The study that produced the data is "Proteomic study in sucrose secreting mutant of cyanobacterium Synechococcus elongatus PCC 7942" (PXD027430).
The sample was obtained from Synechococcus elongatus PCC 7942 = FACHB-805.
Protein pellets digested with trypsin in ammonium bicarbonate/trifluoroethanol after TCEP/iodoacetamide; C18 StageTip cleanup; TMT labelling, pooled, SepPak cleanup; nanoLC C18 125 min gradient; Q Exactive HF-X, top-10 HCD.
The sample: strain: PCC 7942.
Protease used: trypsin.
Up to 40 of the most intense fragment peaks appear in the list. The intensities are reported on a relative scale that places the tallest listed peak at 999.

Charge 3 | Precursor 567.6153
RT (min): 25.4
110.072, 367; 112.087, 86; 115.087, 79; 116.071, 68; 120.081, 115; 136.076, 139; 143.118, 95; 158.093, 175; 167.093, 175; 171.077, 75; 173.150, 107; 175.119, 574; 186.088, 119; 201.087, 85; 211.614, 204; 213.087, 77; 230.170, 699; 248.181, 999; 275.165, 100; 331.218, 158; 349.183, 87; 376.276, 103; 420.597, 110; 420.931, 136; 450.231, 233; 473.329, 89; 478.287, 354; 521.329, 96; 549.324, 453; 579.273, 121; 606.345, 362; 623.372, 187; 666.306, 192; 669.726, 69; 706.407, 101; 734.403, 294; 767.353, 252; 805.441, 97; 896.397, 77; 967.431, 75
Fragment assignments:
- 175.12: y1 +R
- 349.18: y3 +SS
- 450.23: y4 +T
- 579.27: y5 +E
- 666.31: y6 +S
- 767.35: y7 +T
- 896.40: y8 +E
- 967.43: y9 +A
- 331.22: b1 +(+229.16)-T
- 478.29: b2 +F
- 549.32: b3 +A
- 606.35: b4 +G
- 734.40: b5 +Q
- 805.44: b6 +A
- 158.09: y1-NH3
- 521.33: a3
- 706.41: a5
- 186.09: int(GQ)
- 201.09: int(AE)
- 112.09: imm. R-NH3
- 120.08: imm. F
- 230.17: cleaved tag
Best candidate: (+229.16)-TFAGQAETSETSSR
Reliability: firm
Runners-up: nothing close
Elemental formula: C67[13C]4H114N19[15N]O28 | Theoretical neutral mass: 1699.8216 Da | Explained intensity: 60% | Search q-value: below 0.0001 | Protein's organism: Synechococcus elongatus | Observed mass: 1699.824 Da | Stretches of unproven order: none